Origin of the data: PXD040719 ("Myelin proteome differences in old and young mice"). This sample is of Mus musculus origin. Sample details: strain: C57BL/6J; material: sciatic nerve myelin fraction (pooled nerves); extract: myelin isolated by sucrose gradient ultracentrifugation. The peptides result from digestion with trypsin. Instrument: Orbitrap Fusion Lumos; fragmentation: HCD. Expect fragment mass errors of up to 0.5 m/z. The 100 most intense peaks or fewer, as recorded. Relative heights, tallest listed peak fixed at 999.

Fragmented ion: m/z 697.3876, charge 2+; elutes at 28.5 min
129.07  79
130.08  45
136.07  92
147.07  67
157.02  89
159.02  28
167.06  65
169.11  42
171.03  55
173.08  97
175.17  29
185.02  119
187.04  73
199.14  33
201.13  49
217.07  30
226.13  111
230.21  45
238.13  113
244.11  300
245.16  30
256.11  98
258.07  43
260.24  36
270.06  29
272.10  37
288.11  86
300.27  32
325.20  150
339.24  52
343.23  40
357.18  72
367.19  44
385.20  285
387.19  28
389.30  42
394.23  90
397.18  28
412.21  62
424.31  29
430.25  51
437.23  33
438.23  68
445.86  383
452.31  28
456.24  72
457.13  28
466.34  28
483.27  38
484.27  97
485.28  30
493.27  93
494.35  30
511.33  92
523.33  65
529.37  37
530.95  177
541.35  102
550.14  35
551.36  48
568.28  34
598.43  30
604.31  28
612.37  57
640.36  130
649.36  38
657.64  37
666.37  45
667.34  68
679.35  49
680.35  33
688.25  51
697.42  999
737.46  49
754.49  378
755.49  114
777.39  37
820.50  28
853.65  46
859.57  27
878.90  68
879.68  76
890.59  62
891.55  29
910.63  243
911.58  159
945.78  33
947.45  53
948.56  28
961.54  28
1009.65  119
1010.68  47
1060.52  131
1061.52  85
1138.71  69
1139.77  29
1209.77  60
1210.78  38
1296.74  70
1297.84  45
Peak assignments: 754.49 is y7; 244.11 is y2; 385.20 is b4; 910.63 is y9; 911.58 is y9 13C; 325.20 is y3-18; 640.36 is b7; 1009.65 is y10; 185.02 is b2; 755.49 is y7 13C; 238.13 is b3-18; 226.13 is y2-18; 541.35 is b6; 256.11 is b3; 484.27 is b5; 511.33 is y5-18; 357.18 is a4; 456.24 is a5; 1296.74 is y13; 1138.71 is y11; 147.07 is y1; 167.06 is b2-18; 523.33 is b6-18; 1209.77 is y12; 612.37 is a7; 947.45 is b10-17; 430.25 is y4; 1010.68 is y10 13C; 853.65 is y8; 1297.84 is y13 13C; 367.19 is b4-18; 343.23 is y3; 1210.78 is y12 13C; 529.37 is y5; 485.28 is b5 13C; 1139.77 is y11 13C; 948.56 is b10-17 13C; 466.34 is b5-18
Assignment: PSAEVGVPQVSVPK
Certainty: confident
Chemical formula: C62H104N16O20 | Calculated mass: 1392.7613 Da | Error: -0.5 ppm | Explained intensity: 46% | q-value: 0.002 | Observed mass: 1392.761 Da | Peptide ends: one end was not made by the enzyme